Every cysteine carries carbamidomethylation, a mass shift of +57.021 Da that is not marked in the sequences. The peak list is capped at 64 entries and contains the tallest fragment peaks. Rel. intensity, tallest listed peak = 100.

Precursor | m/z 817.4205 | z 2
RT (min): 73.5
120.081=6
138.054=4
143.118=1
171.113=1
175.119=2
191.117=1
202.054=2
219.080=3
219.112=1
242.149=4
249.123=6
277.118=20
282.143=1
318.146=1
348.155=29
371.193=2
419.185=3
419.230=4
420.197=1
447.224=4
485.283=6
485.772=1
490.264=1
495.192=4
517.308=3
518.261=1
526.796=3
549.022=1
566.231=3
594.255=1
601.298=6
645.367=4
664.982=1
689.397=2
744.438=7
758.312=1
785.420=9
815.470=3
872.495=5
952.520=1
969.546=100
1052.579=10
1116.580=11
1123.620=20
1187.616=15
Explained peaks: 175.119 -> y1 | 517.308 -> y4 | 645.367 -> y5 | 744.438 -> y6 | 815.470 -> y7 | 872.495 -> y8 | 969.546 -> y9 | 485.283 -> y9²⁺ | 1116.580 -> y10 | 1187.616 -> y11 | 277.118 -> b2 | 348.155 -> b3 | 447.224 -> b4 | 518.261 -> b5 | 952.520 -> y9-NH3 | 1052.579 -> y10-CH4SO | 1123.620 -> y11-CH4SO | 601.298 -> b6-CH4SO | 249.123 -> a2 | 419.230 -> a4 | 490.264 -> a5 | 785.420 -> precursor-CH4SO²⁺ | 143.118 -> internal AV-CO | 171.113 -> internal AV | 219.080 -> internal AM[+15.9949] | 242.149 -> internal LQ | 318.146 -> internal VAM[+15.9949] | 371.193 -> internal EAVA | 120.081 -> imm(F)
Peptide matches:
  FEAVAM[+15.9949]PGAVQTLQR | firm, 99%
Calculated monoisotopic mass: 1632.8294 Da; Precursor error: -1.8 ppm; Bond coverage: 11 of 14; Protein: Guanine nucleotide-binding protein subunit beta-like protein (CHLRE_12g495650v5, A0A2K3D224); Residues: 208-222; Species: Chlamydomonas reinhardtii

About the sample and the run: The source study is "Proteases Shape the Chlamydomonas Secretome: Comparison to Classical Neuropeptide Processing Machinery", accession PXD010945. The sample was obtained from Chlamydomonas reinhardtii. Sample details: material: soluble secretome of mating gametes; extract: SDS-PAGE gel slice, tryptic digest. The digesting enzyme was trypsin. The mass spectrometer was Orbitrap Fusion.